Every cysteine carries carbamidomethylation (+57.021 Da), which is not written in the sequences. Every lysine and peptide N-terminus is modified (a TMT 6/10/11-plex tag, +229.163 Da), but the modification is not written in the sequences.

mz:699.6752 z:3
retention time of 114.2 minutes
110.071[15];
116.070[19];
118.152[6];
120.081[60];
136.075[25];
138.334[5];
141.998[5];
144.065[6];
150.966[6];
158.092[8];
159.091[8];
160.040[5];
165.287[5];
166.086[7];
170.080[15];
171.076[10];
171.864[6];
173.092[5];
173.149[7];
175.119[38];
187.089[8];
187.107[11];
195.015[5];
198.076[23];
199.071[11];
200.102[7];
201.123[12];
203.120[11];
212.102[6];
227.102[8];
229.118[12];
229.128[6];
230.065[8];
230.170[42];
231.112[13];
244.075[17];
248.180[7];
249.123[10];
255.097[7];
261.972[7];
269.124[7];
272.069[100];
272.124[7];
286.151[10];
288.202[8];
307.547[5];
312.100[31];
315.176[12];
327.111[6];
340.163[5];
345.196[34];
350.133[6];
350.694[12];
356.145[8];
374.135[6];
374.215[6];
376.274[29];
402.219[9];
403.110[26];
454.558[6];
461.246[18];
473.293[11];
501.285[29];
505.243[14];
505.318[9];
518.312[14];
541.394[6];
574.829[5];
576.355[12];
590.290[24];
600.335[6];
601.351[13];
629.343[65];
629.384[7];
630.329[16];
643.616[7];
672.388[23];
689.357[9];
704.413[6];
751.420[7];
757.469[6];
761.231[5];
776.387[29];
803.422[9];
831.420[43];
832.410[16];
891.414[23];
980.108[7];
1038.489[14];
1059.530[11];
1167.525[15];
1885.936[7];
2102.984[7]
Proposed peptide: N[Deamidated]GVQAMVEFDSVQ[Deamidated]SAQR
Posterior probability: 99%
Close rivals: nothing close
Modified residues: deamidation on N1 and deamidation on Q13; Elemental formula: C85[13C]4H142N23[15N]O32S; Precursor mass error: -0.5 ppm; Matched intensity: 40%; Bond coverage: 14 of 16; Precursor neutral mass: 2096.004 Da
Fragment assignments:
b4 629.343
Imm-F 120.081
b6 831.420
tag ion 230.170
y1 175.119
b1 345.196
y7 776.387
b3 501.285
y5 590.290
y8 891.414
y4 461.246
y10 1167.525
y9 1038.489
a4 601.351
b8 1059.530
a3 473.293
y2-NH3 286.151
y6 689.357
b2 402.219
a6 803.422
y1-NH3 158.092
y3 374.215
int(FDS) 350.133

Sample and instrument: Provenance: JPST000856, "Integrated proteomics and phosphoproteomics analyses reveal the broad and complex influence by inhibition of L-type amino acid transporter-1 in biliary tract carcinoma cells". Organism: Homo sapiens. Recorded for this sample: strain: HuCCT1; material: biliary tract cancer cells; extract: whole proteome. The protein sample was treated with trypsin for digestion. The instrument used was Q Exactive.